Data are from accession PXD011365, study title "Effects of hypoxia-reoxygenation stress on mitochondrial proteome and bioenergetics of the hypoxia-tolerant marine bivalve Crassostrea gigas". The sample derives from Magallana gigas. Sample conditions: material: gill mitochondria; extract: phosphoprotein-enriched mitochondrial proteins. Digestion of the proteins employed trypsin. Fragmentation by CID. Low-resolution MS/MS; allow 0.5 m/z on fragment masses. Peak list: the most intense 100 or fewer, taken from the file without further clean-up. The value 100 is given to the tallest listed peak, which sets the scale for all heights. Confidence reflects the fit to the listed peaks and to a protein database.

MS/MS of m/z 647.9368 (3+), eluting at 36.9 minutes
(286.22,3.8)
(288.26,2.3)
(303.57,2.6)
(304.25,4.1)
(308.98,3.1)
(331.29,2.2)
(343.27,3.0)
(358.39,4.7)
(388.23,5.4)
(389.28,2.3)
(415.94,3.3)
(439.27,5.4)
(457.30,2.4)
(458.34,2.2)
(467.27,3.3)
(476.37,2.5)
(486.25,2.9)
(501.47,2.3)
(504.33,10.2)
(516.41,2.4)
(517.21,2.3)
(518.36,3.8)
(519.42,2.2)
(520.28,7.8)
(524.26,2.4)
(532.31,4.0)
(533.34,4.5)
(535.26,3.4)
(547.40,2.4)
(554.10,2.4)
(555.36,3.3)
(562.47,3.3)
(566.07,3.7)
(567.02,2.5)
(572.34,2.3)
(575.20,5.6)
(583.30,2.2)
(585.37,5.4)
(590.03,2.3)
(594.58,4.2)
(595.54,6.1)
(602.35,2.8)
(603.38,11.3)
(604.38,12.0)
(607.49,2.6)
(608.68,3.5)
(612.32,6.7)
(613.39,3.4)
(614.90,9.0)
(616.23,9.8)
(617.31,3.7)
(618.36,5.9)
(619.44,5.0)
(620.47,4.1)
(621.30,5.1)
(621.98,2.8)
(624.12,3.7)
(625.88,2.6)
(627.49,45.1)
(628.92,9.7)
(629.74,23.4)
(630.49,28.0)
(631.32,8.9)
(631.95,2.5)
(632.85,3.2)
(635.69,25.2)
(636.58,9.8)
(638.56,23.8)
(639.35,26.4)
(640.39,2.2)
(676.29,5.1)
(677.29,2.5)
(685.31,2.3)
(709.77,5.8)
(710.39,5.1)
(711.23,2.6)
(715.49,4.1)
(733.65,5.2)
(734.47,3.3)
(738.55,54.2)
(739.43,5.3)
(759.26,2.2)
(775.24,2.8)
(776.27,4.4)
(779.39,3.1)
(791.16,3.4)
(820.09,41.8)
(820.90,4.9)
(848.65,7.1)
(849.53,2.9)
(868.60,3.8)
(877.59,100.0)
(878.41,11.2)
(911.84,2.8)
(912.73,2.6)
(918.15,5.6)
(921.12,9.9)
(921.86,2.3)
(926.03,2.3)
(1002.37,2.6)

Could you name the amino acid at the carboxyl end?
Arginine (R)

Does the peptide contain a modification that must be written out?
Negative.

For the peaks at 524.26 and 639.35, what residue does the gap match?
Spacing 115.09 -> aspartate (D), residue mass 115.03.

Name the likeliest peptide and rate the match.
TSDYGDDDQDDVPSEKR
P(correct): 99%

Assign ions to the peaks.
616.23 (y5+) | 715.49 (y6+) | 738.55 (y13++) | 820.09 (y14++) | 877.59 (y15++) | 921.12 (y16++) | 467.27 (b4+) | 524.26 (b5+) | 639.35 (b6+) | 617.31 (y5+ isotope) | 640.39 (b6+ isotope)

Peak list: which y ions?
y5, y6, y13, y14, y15 and y16.